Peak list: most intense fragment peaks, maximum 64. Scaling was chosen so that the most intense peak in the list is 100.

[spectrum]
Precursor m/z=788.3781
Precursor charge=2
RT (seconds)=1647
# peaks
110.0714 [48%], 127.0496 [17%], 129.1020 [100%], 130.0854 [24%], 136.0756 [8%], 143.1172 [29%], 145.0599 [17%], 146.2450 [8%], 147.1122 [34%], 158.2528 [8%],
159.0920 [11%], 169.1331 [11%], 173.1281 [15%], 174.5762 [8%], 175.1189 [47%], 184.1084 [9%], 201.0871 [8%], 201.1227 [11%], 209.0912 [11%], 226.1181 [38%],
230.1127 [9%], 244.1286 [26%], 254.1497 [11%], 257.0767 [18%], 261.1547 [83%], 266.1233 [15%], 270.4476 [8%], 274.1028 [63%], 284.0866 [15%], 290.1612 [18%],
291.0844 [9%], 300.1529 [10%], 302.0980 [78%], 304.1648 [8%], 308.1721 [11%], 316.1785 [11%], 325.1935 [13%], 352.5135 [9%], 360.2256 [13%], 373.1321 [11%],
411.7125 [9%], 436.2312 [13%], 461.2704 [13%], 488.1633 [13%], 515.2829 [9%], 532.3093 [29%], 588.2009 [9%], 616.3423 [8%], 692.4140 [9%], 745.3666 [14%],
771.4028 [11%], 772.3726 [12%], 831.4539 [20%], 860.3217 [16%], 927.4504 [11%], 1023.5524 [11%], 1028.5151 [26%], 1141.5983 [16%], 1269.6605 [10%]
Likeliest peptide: (+57.02)-DEADEKDAIATVNK (confidence 0.65)
Measured neutral mass: 1574.742 Da
Fragment matches:
ion	m/z
y1-H2O	129.1020
y1-NH3	130.0854
a1	145.0599
y1	147.1122
internal TV-CO	173.1281
internal EA	201.0871
internal TV	201.1227
y2-NH3	244.1286
y2	261.1547
a2	274.1028
b2-H2O	284.0866
internal DAI	300.1529
b2	302.0980
y3	360.2256
b3	373.1321
y4	461.2704
b4	488.1633
y5-NH3	515.2829
y5	532.3093
y8	831.4539
b7	860.3217

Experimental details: Source organism: Escherichia coli. For digestion, trypsin was used. Spectra were acquired by HCD fragmentation; the instrument was Q Exactive.